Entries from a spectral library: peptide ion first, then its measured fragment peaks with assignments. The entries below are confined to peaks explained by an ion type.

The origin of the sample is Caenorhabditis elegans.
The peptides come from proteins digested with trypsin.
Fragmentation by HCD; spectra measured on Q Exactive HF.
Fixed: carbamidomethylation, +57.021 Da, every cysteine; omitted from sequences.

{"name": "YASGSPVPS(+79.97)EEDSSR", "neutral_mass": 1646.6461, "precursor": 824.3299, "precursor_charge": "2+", "ms2": [[136.075, 20, "imm Y"], [169.133, 13, "int. PV-CO"], [197.128, 8, "int. PV"], [207.113, 13, "a2"], [232.092, 4, "int. SGS"], [235.108, 16, "b2"], [322.138, 4, "b3"], [349.184, 7, "y3"], [379.159, 3, "b4"], [448.183, 10, "b5-H2O"], [464.213, 3, "y4"], [466.190, 6, "b5"], [493.677, 16, "y8++"], [542.751, 4, "y10-H3PO4++"], [593.250, 4, "y5"], [634.321, 3, "a7"], [644.299, 8, "b7-H2O"], [662.315, 8, "b7"], [888.370, 100, "y8-H3PO4"], [986.354, 13, "y8"], [1084.488, 41, "y10-H3PO4"], [1182.466, 12, "y10"], [1228.549, 4, "y12-H3PO4"], [1315.588, 3, "y13-H3PO4"]]}
Estimated confidence: very strong

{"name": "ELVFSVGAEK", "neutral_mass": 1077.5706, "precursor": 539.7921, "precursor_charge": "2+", "ms2": [[84.045, 16, "imm E-H2O"], [84.081, 50, "imm K-NH3"], [86.097, 100, "imm L/I"], [101.071, 5, "int. GA-CO"], [102.055, 17, "a1"], [120.081, 33, "imm F"], [129.066, 5, "int. GA"], [129.102, 50, "y1-H2O"], [130.086, 4, "y1-NH3"], [147.112, 15, "y1"], [215.140, 42, "a2"], [225.122, 6, "b2-H2O"], [243.134, 14, "b2"], [258.145, 5, "y2-H2O"], [404.213, 6, "y4"], [590.313, 18, "y6"], [737.386, 21, "y7"], [836.447, 5, "y8"]]}
Estimated confidence: very strong

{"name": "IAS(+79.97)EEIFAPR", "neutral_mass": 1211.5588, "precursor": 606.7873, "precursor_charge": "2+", "ms2": [[86.097, 100, "imm L/I"], [157.134, 26, "a2"], [185.128, 12, "b2"], [255.145, 9, "y2-NH3"], [272.171, 14, "y2"], [343.210, 27, "y3"], [465.736, 9, "y8-H3PO4++"], [490.279, 47, "y4"], [501.254, 14, "y9-H3PO4++"], [512.233, 8, "b5-H3PO4"], [603.362, 37, "y5"], [732.405, 13, "y6"], [930.469, 11, "y8-H3PO4"], [1001.500, 33, "y9-H3PO4"]]}
Estimated confidence: very strong